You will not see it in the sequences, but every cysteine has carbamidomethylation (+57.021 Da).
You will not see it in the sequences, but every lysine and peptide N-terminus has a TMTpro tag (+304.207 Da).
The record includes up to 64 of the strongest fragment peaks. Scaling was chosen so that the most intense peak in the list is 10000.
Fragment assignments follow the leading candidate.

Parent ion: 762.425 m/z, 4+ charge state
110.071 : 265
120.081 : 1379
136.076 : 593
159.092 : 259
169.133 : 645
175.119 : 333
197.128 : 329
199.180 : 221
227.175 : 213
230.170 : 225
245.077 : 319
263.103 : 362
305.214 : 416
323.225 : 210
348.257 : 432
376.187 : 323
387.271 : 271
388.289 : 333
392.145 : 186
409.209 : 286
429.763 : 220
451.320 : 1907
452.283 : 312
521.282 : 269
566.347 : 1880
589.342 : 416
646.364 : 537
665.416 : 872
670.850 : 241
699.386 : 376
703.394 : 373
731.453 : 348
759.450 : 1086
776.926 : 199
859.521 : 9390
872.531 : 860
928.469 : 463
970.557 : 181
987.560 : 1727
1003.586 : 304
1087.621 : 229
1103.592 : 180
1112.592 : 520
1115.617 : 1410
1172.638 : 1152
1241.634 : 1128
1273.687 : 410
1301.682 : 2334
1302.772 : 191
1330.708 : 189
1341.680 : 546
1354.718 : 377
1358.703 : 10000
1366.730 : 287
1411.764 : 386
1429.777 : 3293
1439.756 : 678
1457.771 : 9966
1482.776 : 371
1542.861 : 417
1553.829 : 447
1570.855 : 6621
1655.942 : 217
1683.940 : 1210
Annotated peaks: 1358.703 [b10], 1457.771 [b11], 859.521 [y5], 1570.855 [b12], 1429.777 [a11], 1301.682 [b9], 451.320 [y1], 566.347 [y2], 987.560 [b6], 1115.617 [b7], 120.081 [Imm-F], 1683.940 [b13], 1172.638 [b8], 759.450 [b4], 665.416 [y3], 872.531 [b5], 1439.756 [b11-H2O], 169.133 [int(PV-CO)], 1341.680 [b10-NH3], 646.364 [b3], 1553.829 [b12-NH3], 1542.861 [a12], 305.214 [cleaved tag], 589.342 [b2], 1273.687 [a9], 263.103 [int(FD)], 731.453 [a4], 197.128 [int(PV)], 376.187 [int(IFD)], 245.077 [int(DE)], 452.283 [b1], 409.209 [int(PPVD)], 110.071 [Imm-H], 670.850 [b10-H2O++], 1087.621 [a7], 199.180 [int(IL-CO)], 1655.942 [a13], 227.175 [int(IL)], 776.926 [b12-H2O++], 1330.708 [a10], 392.145 [int(FDE)], 970.557 [y6-H2O], 1103.592 [y7]
Rank 1: FHGILDQGEGVLIIFDEPPVDK
Match confidence: 99%
Competing matches: -
Mods: only the fixed ones
Elemental formula: C129[13C]14H222N28[15N]4O40
Calculated mass: 3045.6672 Da
Share of listed intensity explained: 89%
Bond coverage: 18 of 21
Residues whose order the peaks leave open: I14-F15, D16-E17

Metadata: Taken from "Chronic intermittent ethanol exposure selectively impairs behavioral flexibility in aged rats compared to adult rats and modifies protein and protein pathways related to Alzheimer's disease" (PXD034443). Species: Rattus norvegicus. The peptides result from digestion with trypsin. The measurements were made on Q Exactive HF.